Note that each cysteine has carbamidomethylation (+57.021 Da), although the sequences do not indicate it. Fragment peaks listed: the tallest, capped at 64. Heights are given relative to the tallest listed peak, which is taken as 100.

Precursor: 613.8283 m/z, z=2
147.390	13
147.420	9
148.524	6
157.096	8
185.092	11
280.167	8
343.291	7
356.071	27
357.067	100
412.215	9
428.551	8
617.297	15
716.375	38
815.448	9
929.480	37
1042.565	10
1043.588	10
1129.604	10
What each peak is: [(716.375, "y6"), (929.480, "y8"), (617.297, "y5"), (185.092, "b2"), (1042.565, "y9"), (1129.604, "y10"), (815.448, "y7"), (412.215, "b4"), (280.167, "b3-H2O"), (157.096, "a2")]
Proposed peptide: PSINVVAQENR
Probability correct: 99%
Modified residues: none
Molecular formula: C51H87N17O18
Matched intensity: 46%
Bonds covered: 6 of 10

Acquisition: Species listed for the study: Spodoptera frugiperda and Trichoplusia ni. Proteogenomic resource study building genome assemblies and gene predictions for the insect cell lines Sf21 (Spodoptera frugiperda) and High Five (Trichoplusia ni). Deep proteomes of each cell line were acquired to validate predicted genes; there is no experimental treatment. The sample: strain: High Five; material: cells; extract: tryptic peptides, high pH reversed-phase prefractionated; method: MaxQuant Andromeda peak list, HCD FTMS. Digestion of the proteins employed trypsin. Fragment m/z values are singly charged equivalents where a charge could be assigned, and as recorded otherwise.